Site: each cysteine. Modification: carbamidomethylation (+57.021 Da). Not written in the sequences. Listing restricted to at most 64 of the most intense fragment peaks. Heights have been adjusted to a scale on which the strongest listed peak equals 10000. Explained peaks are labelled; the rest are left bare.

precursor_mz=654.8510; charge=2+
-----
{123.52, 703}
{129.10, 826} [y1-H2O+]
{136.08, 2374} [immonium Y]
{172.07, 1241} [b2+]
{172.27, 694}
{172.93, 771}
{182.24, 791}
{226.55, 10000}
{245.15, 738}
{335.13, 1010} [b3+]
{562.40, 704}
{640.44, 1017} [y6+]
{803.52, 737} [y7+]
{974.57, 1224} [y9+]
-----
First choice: NGYGNYPVIIAK
Conf.: probable, 90%
Mods: none; Elemental formula: C61H93N15O17; Theoretical neutral mass: 1307.6874 Da; Precursor mass error: +0.0 ppm; Cleavages seen: 4 of 11; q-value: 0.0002; Source protein: Formate--tetrahydrofolate ligase (fhs, A0A1M7TD62); Protein positions: 473-484; Taxon: Fervidobacterium gondwanense; Order not shown by the fragments: N1-G2, G4-N5, P7-K12

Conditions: Sample species: Fervidobacterium gondwanense DSM 13020. Sample conditions: strain: DSM 13020; genome: CP126501. Protease for the digest: trypsin. Measurements were performed with Orbitrap Exploris 480 as the instrument.